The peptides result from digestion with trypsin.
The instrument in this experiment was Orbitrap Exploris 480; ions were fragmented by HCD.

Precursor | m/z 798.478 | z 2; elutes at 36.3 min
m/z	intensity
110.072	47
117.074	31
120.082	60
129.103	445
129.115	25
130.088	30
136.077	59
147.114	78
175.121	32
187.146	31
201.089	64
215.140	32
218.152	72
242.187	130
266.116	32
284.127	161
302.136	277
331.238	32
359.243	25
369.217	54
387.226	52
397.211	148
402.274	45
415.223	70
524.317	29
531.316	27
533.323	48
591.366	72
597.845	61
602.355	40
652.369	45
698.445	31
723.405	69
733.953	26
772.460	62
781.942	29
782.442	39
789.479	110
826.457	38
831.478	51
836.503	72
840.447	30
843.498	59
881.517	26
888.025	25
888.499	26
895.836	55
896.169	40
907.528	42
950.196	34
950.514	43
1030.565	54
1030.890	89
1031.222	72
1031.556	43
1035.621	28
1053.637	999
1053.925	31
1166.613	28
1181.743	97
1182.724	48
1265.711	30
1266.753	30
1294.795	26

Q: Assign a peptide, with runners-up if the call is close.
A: EATLKPLAGIAEALAK
ID confidence: 99%
Lower-ranked matches: nothing close

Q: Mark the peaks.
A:
129.103  y1-H2O
130.088  y1-NH3
147.114  y1
187.146  int(TL-CO)
201.089  b2
215.140  int(TL)
218.152  y2
242.187  int(LK)
284.127  b3-H2O
302.136  b3
331.238  y3
387.226  a4
397.211  b4-H2O
402.274  y4
415.223  b4
524.317  b11-H2O²⁺
531.316  y5
533.323  b11²⁺
591.366  y12²⁺
597.845  b12²⁺
602.355  y6
698.445  y14²⁺
733.953  y15²⁺
772.460  y8
789.479  precursor-H2O²⁺
843.498  y9
881.517  b9
1035.621  y11-H2O
1053.637  y11
1181.743  y12
1265.711  b13

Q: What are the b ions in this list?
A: b2, b3, b4, b9, b11, b12 and b13.

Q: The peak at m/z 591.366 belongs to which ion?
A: Ion: y12²⁺. m/z: 591.366. Corresponds to the last 12 residues (KPLAGIAEALAK), charge 2+.

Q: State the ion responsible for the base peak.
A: The peak at m/z 1053.637 is the ion y11, which here means the last 11 residues (PLAGIAEALAK), charge 1+.